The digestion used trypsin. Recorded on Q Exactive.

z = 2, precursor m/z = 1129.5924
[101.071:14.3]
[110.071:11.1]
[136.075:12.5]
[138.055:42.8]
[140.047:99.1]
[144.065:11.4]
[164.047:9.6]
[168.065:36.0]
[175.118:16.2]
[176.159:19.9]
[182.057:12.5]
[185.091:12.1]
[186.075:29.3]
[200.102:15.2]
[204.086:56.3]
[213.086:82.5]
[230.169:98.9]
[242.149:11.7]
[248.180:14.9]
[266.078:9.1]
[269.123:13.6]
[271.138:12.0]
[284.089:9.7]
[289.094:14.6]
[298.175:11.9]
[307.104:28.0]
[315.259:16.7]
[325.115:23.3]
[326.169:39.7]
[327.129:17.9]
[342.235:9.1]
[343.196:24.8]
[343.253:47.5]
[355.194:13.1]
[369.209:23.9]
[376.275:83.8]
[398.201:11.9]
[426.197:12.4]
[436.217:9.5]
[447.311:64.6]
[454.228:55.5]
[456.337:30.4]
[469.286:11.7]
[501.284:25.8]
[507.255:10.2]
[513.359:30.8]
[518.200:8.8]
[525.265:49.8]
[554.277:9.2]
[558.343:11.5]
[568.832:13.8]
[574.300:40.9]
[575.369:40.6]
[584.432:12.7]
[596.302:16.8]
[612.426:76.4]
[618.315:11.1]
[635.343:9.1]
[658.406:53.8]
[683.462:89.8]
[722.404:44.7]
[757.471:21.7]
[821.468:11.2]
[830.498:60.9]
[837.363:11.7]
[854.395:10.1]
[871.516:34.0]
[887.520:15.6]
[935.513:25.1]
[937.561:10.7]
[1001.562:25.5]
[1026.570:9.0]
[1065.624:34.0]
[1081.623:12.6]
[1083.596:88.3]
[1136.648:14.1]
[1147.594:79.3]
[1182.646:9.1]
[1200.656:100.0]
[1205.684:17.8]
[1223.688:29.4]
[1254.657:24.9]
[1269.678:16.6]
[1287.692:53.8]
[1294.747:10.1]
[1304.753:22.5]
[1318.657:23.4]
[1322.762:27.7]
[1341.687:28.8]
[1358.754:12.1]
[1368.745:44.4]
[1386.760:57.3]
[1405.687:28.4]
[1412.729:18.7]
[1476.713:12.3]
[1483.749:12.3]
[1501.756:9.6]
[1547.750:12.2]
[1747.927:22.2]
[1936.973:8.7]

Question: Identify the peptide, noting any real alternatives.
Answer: [TMT6plex]-IIGVAM[Oxidation]GNQASVPDLQAASGN (probable, 90%)

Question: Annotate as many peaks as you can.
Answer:
343.253  b1 +[TMT6plex]-I
456.337  b2 +I
513.359  b3 +G
612.426  b4 +V
683.462  b5 +A
830.498  b6 +M[Oxidation]
887.520  b7 +G
1001.562  b8 +N
1200.656  b10 +QA
1287.692  b11 +S
1386.760  b12 +V
854.395  y9-18
937.561  b8-64
1065.624  b9-64
1182.646  b10-18
1223.688  b11-64
1269.678  b11-18
1322.762  b12-64
1368.745  b12-18
315.259  a1
584.432  a4
1358.754  a12
271.138  int(QAA)
326.169  int(PDL)
355.194  int(ASVP)
454.228  int(PDLQ)
525.265  int(PDLQA)
596.302  int(PDLQAA)
101.071  imm(Q)
230.169  whole tag

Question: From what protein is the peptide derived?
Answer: VWFA domain-containing protein (NEMVEDRAFT_v1g207953, A7S7E3), residues 1381 to 1401.

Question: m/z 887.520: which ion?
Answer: The peak at m/z 887.520 is assigned to b7, which represents the first 7 residues (IIGVAMG), charge 1+.

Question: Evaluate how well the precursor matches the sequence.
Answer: Using the theoretical m/z of 1129.5860, one obtains an error of +5.6 ppm.